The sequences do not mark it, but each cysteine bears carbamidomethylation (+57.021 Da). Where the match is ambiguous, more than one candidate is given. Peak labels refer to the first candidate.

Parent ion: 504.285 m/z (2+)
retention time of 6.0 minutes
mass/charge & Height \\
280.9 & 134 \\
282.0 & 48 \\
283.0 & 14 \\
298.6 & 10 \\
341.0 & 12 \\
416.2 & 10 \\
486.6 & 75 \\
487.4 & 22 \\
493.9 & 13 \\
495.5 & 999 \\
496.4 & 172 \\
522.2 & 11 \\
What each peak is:
- prec-H2O^2, 495.5
Potential peptides: {"QLVQGHTPK": "60%"}
Precursor neutral mass: 1006.555 Da

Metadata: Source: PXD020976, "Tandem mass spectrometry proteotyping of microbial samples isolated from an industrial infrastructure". Microbial isolates from water of two industrial radionuclide storage pools were cultured and identified by tandem mass spectrometry proteotyping (phylopeptidomics). Each isolate proteome was analysed to determine its taxonomy, with no experimental comparison between conditions. Enzyme: trypsin. Measurements were performed with LTQ Orbitrap as the instrument. Low-resolution MS/MS; allow 0.5 m/z on fragment masses.